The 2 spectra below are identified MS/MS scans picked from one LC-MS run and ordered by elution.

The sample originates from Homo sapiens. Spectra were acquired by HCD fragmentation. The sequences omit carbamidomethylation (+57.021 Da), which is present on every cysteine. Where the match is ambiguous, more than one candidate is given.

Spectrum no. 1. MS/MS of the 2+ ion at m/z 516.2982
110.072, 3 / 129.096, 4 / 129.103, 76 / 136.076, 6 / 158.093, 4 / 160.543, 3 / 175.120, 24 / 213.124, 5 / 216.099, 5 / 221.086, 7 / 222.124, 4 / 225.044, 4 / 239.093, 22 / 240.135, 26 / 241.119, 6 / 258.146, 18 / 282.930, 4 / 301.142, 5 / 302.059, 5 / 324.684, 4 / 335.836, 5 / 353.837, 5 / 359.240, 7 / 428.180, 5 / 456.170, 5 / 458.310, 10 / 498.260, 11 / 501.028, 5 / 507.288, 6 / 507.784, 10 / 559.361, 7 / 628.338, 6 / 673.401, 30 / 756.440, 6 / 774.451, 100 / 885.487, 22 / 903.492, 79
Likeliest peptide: KETNTVLAR - 0.99
Taxon: Homo sapiens
Precursor neutral mass: 1030.582 Da
Order not shown by the fragments: L7-A8
Annotation: 175.120 y(1), 359.240 y(3), 458.310 y(4), 559.361 y(5), 673.401 y(6), 774.451 y(7), 903.492 y(8), 258.146 b(2), 158.093 y(1)-NH3, 756.440 y(7)-H2O, 885.487 y(8)-H2O, 240.135 b(2)-H2O, 241.119 b(2)-NH3, 507.288 p-H2O(2+), 507.784 p-NH3(2+), 216.099 int TN

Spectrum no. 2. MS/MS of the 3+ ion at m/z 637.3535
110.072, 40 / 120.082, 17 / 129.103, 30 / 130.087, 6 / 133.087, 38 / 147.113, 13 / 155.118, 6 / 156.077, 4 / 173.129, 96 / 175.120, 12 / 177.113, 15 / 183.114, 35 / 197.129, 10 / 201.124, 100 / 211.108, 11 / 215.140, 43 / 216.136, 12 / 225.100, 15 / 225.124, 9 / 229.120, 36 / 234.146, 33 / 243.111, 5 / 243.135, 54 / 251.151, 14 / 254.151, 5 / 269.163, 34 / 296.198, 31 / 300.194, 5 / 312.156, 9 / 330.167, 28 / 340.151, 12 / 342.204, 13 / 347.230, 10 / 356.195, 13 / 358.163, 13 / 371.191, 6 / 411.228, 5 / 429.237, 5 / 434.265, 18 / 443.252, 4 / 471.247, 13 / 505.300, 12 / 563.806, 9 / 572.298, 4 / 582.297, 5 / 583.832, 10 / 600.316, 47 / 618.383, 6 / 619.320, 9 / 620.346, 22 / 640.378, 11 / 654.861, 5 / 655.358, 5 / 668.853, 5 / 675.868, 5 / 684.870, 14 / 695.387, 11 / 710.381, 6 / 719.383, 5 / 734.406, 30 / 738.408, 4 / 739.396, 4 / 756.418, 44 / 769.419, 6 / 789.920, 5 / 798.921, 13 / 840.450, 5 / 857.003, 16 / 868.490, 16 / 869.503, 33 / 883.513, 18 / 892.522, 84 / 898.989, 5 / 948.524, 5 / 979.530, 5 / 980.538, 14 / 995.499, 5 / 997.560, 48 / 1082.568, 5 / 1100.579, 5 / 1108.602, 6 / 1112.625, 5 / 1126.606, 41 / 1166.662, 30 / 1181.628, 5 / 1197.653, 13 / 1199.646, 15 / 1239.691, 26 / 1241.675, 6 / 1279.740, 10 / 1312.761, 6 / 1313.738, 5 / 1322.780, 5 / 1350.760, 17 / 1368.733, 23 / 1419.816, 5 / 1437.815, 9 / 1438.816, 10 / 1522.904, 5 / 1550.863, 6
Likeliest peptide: ISLEVQ(deam)LEQLRPFSHL - 0.99
Taxon: Homo sapiens
Precursor neutral mass: 1909.039 Da
Order not shown by the fragments: P12-F13, H15-L16
Annotation: 269.163 y(2), 356.195 y(3), 600.316 y(5), 756.418 y(6), 869.503 y(7), 997.560 y(8), 1126.606 y(9), 563.806 y(9)(2+), 1239.691 y(10), 620.346 y(10)(2+), 1368.733 y(11), 684.870 y(11)(2+), 734.406 y(12)(2+), 798.921 y(13)(2+), 898.989 y(15)(2+), 201.124 b(2), 443.252 b(4), 251.151 y(2)-H2O, 738.408 y(6)-H2O, 739.396 y(6)-NH3, 980.538 y(8)-NH3, 1108.602 y(9)-H2O, 675.868 y(11)-H2O(2+), 789.920 y(13)-H2O(2+), 183.114 b(2)-H2O, 296.198 b(3)-H2O, 695.387 b(12)-H2O(2+), 769.419 b(13)-NH3(2+), 173.129 a(2), 211.108 int EV-H2O, 215.140 int LE-CO, 225.100 int SH, 225.124 int LE-H2O, 229.120 int EV, 243.135 int LE, 312.156 int SLE-H2O, 330.167 int SLE, 340.151 int EVQ(deam)-H2O, 342.204 int LEV, 358.163 int EVQ(deam), 371.191 int LEQ, 429.237 int SLEV, 471.247 int LEVQ(deam), 110.072 imm. H, 120.082 imm. F